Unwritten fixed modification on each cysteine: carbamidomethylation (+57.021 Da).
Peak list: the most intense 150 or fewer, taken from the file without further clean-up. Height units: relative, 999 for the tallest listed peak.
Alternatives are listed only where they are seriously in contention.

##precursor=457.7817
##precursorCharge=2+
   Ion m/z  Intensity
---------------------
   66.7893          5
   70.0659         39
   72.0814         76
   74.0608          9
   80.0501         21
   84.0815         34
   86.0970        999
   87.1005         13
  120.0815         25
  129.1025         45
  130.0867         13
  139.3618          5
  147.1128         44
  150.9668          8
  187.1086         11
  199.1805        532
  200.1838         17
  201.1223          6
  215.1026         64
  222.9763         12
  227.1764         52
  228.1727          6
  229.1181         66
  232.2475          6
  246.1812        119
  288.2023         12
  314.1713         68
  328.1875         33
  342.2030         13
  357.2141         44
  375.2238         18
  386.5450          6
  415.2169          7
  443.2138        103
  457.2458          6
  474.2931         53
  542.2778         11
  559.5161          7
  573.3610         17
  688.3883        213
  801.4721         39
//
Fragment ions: y1 +K = 147.1128, y2 +V = 246.1812, y3 +E = 375.2238, y4 +V = 474.2931, y5 +V = 573.3610, y6 +D = 688.3883, y7 +I = 801.4721, b2 +LI = 227.1764, b3 +D = 342.2030, y1-H2O = 129.1025, y1-NH3 = 130.0867, y2-H2O = 228.1727, y3-H2O = 357.2141, a2 = 199.1805, int DV-CO = 187.1086, int ID-CO = 201.1223, int DV = 215.1026, int ID = 229.1181, int DVV = 314.1713, int IDV = 328.1875, int DVVE = 443.2138, V immonium = 72.0814, K-NH3 immonium = 84.0815, L/I immonium = 86.0970, L/I immonium 13C = 87.1005, a2 13C = 200.1838
First choice: LIDVVEVK
P(correct): 99%
Modifications: none
Formula: C42H75N9O13
Cleavages seen: 7 of 7
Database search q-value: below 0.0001
Protein: Acetolactate synthase small subunit (ilvH, A0A060HPD7)
Residues: 71-78
Measured neutral mass: 913.549 Da
Residues the ladder does not order: none

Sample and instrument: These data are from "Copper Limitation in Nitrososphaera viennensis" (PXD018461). The material is from Nitrososphaera viennensis EN76. Experimental condition: strain: EN76; material: cells; treatment: copper limitation (TETA chelator); time: 13 days; extract: TRIzol protein extract. The peptides come from proteins digested with trypsin. Acquisition instrument: Q Exactive Plus. Peaks come from MaxQuant's processed lists, in which most multiply charged fragments are given as 1+.